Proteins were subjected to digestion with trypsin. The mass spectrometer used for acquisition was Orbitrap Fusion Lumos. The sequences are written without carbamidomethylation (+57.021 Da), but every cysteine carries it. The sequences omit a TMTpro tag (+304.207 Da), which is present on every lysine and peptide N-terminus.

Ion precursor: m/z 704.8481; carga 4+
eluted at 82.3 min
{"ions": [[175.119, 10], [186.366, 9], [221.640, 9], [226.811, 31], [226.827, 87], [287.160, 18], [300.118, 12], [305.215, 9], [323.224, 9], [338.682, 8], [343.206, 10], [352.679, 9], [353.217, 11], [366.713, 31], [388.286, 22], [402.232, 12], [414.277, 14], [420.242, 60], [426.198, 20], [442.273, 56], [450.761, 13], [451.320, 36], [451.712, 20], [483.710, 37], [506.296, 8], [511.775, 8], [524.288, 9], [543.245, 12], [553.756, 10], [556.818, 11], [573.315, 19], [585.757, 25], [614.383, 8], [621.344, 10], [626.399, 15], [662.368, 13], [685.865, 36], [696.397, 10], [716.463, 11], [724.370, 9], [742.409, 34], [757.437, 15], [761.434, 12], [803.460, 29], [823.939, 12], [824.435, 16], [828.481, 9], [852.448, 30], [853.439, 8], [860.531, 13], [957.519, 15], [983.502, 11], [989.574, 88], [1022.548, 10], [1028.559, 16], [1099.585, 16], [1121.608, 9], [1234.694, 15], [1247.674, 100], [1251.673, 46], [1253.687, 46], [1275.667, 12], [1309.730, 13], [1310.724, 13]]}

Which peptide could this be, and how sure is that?
1. HMMM[Oxidation]DFGYLEETFEAGKR | 90%
2. HMM[Oxidation]MDFGYLEETFEAGKR | 10%

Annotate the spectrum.
y1 175.119, b1++ 221.640, b2++ 287.160, tag ion 305.215, b3++ 352.679, a1 414.277, b4++ 426.198, b1 442.273, b5++ 483.710, y6++ 506.296, y7++ 556.818, b2 573.315, b7++ 585.757, y8++ 621.344, y9++ 685.865, y10++ 742.409, y11++ 823.939, y11++ M+1 824.435, y12++ 852.448, y14++ 983.502

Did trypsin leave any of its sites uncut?
The sequence shows 1: after K17.

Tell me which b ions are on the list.
b1, b2, b3, b4, b5 and b7.